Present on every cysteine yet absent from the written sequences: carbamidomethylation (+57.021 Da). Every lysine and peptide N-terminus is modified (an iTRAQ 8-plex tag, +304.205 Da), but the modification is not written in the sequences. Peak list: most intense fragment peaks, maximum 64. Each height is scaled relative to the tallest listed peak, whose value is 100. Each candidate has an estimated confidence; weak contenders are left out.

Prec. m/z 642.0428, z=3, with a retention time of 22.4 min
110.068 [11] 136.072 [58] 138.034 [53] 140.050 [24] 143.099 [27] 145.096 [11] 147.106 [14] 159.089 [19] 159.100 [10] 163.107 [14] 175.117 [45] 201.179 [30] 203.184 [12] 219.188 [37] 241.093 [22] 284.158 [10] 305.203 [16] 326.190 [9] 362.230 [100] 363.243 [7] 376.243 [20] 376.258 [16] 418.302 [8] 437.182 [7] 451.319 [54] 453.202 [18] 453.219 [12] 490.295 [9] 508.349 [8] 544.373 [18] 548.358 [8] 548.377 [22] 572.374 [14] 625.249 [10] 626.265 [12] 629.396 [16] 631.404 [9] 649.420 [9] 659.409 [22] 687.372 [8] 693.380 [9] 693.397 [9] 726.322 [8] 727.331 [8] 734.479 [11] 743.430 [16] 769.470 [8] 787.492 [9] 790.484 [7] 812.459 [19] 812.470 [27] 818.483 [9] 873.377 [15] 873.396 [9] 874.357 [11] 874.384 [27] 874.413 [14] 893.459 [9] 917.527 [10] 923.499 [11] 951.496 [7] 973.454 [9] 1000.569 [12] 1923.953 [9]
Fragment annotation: 451.319 is y1; 548.377 is y2; 649.420 is y3; 362.230 is b1; 490.295 is b2; 818.483 is b5; 917.527 is b6; 631.404 is y3-H2O; 687.372 is b4-H2O; 1000.569 is b7-H2O; 159.089 is immonium W
Leading candidate: GQQSLVTWATPK
Probability: 0.99
PTMs: only the fixed ones | Chemical formula: C73[13C]14H142N22[15N]2O24 | Error: +1.4 ppm | Share of listed intensity explained: 23% | Neutral mass: 1923.107 Da

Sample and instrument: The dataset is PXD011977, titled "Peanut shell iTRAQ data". organism=Arachis hypogaea. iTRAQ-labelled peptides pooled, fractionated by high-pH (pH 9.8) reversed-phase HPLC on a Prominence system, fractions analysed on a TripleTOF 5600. Cleavage enzyme: trypsin. Instrument = TripleTOF 5600.